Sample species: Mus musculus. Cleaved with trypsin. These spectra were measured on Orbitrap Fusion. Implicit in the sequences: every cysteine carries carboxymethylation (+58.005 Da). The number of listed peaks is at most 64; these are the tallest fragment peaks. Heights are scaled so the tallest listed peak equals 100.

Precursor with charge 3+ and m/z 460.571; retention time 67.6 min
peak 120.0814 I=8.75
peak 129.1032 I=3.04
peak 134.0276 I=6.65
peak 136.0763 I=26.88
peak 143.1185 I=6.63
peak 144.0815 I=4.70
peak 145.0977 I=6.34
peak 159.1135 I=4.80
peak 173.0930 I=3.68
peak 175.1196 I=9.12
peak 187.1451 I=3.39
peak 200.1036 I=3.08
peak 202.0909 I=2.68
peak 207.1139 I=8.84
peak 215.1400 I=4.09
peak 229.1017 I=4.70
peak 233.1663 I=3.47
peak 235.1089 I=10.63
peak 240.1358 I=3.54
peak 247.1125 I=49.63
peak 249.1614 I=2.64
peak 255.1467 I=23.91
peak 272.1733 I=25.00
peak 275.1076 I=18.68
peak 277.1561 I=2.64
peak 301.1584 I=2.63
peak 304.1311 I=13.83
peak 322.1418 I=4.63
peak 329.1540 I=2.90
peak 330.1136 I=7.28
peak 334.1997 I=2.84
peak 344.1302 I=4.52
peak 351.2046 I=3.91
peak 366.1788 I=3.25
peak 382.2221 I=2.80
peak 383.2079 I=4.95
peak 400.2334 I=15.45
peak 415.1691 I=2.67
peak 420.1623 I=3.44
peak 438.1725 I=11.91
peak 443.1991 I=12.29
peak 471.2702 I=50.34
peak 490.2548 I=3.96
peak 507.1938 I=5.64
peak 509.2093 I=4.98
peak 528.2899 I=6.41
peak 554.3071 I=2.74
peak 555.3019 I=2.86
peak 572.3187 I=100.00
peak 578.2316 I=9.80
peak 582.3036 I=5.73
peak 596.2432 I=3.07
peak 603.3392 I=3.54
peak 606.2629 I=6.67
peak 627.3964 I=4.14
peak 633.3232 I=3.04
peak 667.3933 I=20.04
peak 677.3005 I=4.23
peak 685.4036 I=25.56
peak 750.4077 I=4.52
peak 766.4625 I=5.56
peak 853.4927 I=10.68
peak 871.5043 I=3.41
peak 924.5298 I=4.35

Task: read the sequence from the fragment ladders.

The precursor is at m/z 460.571, its charge is 3+, and its neutral mass is 1378.691 Da.

The y-ion series, read from the C-terminus, with a start of 19.018 (water plus a proton):
y1 175.1196: +156.1018 = R
y2 272.1733: +97.0537 = P
y3 400.2334: +128.0601 = Q
y4 471.2702: +71.0368 = A
y5 572.3187: +101.0485 = T
y6 685.4036: +113.0849 = L/I
y8 871.5043: +186.1007 = possibly S + V
Between the last y ion and the whole peptide (MH+): 508.19 = a stretch of undetermined residues

b ladder, read from the N-terminal end, beginning with a proton (1.007):
b2 275.1076: +274.1003 = possibly C(+58.01) + L/I, or H + H
b3 438.1725: +163.0649 = Y
b4 509.2093: +71.0368 = A
b5 596.2432: +87.0339 = S

b 596.2432 plus y 685.4036 differs from the neutral mass plus two protons by 99.06 = V

Sequence with mass gaps: <gap 274.1003>YASVLTAQPR. Read L as L or I.

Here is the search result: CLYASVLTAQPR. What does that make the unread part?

C(cm)L weighs 274.099, for the gap of 274.1003.
Calculated mass 1378.691 Da; observed 1378.691 Da.

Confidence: near certain, 99%
Peak identities: 175.1196 [y1]; 272.1733 [y2]; 400.2334 [y3]; 471.2702 [y4]; 572.3187 [y5]; 685.4036 [y6]; 871.5043 [y8]; 275.1076 [b2]; 438.1725 [b3]; 509.2093 [b4]; 596.2432 [b5]; 255.1467 [y2-NH3]; 382.2221 [y3-H2O]; 383.2079 [y3-NH3]; 554.3071 [y5-H2O]; 667.3933 [y6-H2O]; 334.1997 [y6-H2O 2+]; 766.4625 [y7-H2O]; 853.4927 [y8-H2O]; 924.5298 [y9-H2O]; 420.1623 [b3-H2O]; 578.2316 [b5-H2O]; 677.3005 [b6-H2O]; 134.0276 [a1]; 247.1125 [a2]; 145.0977 [internal-TA-CO]; 173.0930 [internal-TA]; 187.1451 [internal-LT-CO]; 200.1036 [internal-AQ]; 207.1139 [internal-YA-CO]; 215.1400 [internal-LT]; 235.1089 [internal-YA]; 249.1614 [internal-LY-CO]; 277.1561 [internal-LY]; 304.1311 [internal-YAS-H2O]; 322.1418 [internal-YAS]; 136.0763 [Y immonium]